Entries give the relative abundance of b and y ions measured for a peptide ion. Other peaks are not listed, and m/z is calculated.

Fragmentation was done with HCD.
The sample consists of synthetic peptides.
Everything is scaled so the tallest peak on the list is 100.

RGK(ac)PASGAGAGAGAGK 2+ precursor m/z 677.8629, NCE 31
	147.113 | 29 y1
	204.134 | 100 y2
	275.171 | 38 y3
	332.193 | 75 y4
	384.235 | 29 b3
	403.230 | 25 y5
	412.722 | 20 b9 2+
	448.241 | 31 b10 2+
	460.251 | 45 y6
	476.752 | 65 b11 2+
	512.270 | 26 b12 2+
	531.289 | 11 y7
	540.781 | 41 b13 2+
	552.325 | 18 b5
	576.299 | 7 b14 2+
	588.310 | 17 y8
	604.810 | 3 b15 2+
	639.357 | 9 b6
	659.347 | 3 y9
	696.379 | 8 b7
	716.369 | 8 y10
	767.416 | 26 b8
	803.401 | 9 y11
	824.437 | 26 b9
	895.474 | 48 b10
	952.496 | 37 b11
	971.490 | 19 y13
	1023.533 | 55 b12
	1080.554 | 42 b13
	1151.592 | 81 b14
	1198.617 | 3 y15
	1208.613 | 41 b15

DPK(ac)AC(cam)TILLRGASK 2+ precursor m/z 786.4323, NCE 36
	147.113 | 6 y1
	213.087 | 7 b2
	234.145 | 9 y2
	362.203 | 8 y4
	383.193 | 93 b3
	454.230 | 24 b4
	471.242 | 6 b8 2+
	518.305 | 12 y5
	595.340 | 2 y11 2+
	614.260 | 5 b5
	631.389 | 14 y6
	680.392 | 4 y12 2+
	715.308 | 2 b6
	728.919 | 25 y13 2+
	744.473 | 29 y7
	857.557 | 18 y8
	958.604 | 36 y9
	1118.635 | 85 y10
	1189.672 | 100 y11
	1359.778 | 18 y12

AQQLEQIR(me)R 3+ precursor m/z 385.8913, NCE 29
	175.119 | 18 y1
	200.103 | 18 b2
	229.664 | 2 y3 2+
	293.693 | 16 y4 2+
	328.162 | 2 b3
	358.214 | 18 y5 2+
	414.756 | 46 y6 2+
	478.785 | 100 y7 2+
	542.815 | 13 y8 2+
	586.378 | 3 y4
	715.421 | 4 y5

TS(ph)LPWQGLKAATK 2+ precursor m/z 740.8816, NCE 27
	147.113 | 7 y1
	248.160 | 8 y2
	269.053 | 1 b2
	319.198 | 4 y3
	382.137 | 2 b3
	390.235 | 9 y4
	501.790 | 2 y9 2+
	518.330 | 7 y5
	550.317 | 100 y10 2+
	606.859 | 17 y11 2+
	631.414 | 1 y6
	688.435 | 23 y7
	690.358 | 3 y12 2+
	816.494 | 10 y8
	850.349 | 3 b7
	1002.573 | 11 y9
	1099.626 | 47 y10

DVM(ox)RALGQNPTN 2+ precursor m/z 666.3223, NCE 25
	133.061 | 7 y1
	215.103 | 2 b2
	234.108 | 6 y2
	331.161 | 100 y3
	362.138 | 2 b3
	444.224 | 3 b8 2+
	445.204 | 29 y4
	501.245 | 18 b9 2+
	518.239 | 5 b4
	549.772 | 7 b10 2+
	559.275 | 2 y10 2+
	573.263 | 2 y5
	589.276 | 10 b5
	600.296 | 21 b11 2+
	630.284 | 14 y6
	702.360 | 41 b6
	743.368 | 4 y7
	759.382 | 6 b7
	887.440 | 32 b8
	970.506 | 2 y9
	1001.483 | 77 b9
	1199.584 | 3 b11

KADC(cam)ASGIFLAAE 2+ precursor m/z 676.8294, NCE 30
	148.060 | 59 y1
	200.139 | 2 b2
	219.098 | 78 y2
	290.135 | 19 y3
	315.166 | 2 b3
	402.189 | 12 b8 2+
	403.219 | 8 y4
	475.197 | 3 b4
	475.724 | 50 b9 2+
	532.266 | 42 b10 2+
	546.234 | 7 b5
	550.287 | 4 y5
	567.784 | 18 b11 2+
	603.303 | 2 b12 2+
	633.266 | 4 b6
	690.288 | 9 b7
	803.372 | 58 b8
	950.440 | 100 b9
	1063.524 | 36 b10
	1134.561 | 30 b11
	1205.598 | 5 b12

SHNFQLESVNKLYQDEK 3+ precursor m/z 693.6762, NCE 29
	147.113 | 36 y1
	225.098 | 100 b2
	276.155 | 36 y2
	339.141 | 18 b3
	391.182 | 14 y3
	398.198 | 14 y6 2+
	486.210 | 9 b4
	519.267 | 15 y8 2+
	612.317 | 24 y10 2+
	614.268 | 20 b5
	682.304 | 44 y5
	699.362 | 12 b12 2+
	727.352 | 15 b6
	733.380 | 15 y12 2+
	795.388 | 53 y6
	797.410 | 9 y13 2+
	856.395 | 15 b7
	870.944 | 32 y14 2+
	902.437 | 20 b15 2+
	923.483 | 12 y7
	927.965 | 65 y15 2+
	943.427 | 12 b8
	966.958 | 9 b16 2+
	1037.526 | 21 y8
	1223.627 | 14 y10

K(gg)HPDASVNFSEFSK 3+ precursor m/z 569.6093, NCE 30
	147.113 | 24 y1
	234.145 | 25 y2
	372.682 | 7 y6 2+
	375.680 | 15 b6 2+
	380.204 | 48 b2
	381.213 | 39 y3
	425.214 | 6 b7 2+
	429.703 | 3 y7 2+
	482.236 | 12 b8 2+
	510.256 | 19 y4
	597.288 | 93 y5
	599.286 | 5 b10 2+
	663.321 | 20 b5
	664.312 | 16 y12 2+
	744.356 | 72 y6
	750.353 | 86 b6
	849.421 | 27 b7
	858.399 | 100 y7
	957.468 | 9 y8
	963.464 | 21 b8